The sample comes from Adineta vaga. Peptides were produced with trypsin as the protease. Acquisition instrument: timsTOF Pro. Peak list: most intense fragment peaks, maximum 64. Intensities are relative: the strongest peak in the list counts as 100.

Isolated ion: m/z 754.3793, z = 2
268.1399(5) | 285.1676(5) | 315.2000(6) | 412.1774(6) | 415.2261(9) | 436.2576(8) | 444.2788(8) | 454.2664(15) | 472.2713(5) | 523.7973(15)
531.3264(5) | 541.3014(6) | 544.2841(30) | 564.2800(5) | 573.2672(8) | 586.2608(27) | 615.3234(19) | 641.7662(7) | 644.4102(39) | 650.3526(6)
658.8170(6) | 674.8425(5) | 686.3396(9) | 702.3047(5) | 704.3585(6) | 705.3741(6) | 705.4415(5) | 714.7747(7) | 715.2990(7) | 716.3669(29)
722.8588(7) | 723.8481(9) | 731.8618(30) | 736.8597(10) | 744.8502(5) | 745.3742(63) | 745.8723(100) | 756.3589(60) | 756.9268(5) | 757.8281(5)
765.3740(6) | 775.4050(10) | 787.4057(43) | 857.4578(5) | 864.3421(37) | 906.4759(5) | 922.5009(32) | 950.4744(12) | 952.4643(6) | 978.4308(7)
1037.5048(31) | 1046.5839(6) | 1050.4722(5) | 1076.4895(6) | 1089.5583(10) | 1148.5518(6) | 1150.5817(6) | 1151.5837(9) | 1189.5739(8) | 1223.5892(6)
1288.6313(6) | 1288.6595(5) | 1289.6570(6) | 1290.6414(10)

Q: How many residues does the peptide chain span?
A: Residue count: 13.

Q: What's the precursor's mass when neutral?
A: Taking the proton mass 1.00728 off the m/z and then multiplying by 2 gives 1506.744 Da.

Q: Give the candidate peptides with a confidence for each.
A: QREGDYDIVIGSR, 98%

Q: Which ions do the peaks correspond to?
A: b(2)-NH3 268.1399; b(2) 285.1676; y(4)-NH3 415.2261; y(5) 531.3264; b(5) 586.2608; y(6) 644.4102; b(12)-NH3^2 658.8170; prec-H2O^2 745.3742; prec-NH3^2 745.8723; b(7) 864.3421; y(8) 922.5009; b(9) 1076.4895; b(10) 1189.5739; y(11) 1223.5892

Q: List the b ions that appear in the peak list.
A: b2, b5, b7, b9 and b10.

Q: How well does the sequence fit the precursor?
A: Computed m/z 754.3786, giving +0.9 ppm error.

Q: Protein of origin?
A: Dolichol-phosphate mannosyltransferase subunit 1 (EDS130_LOCUS22015, A0A813Q1H5, Adineta ricciae), residues 113 to 125.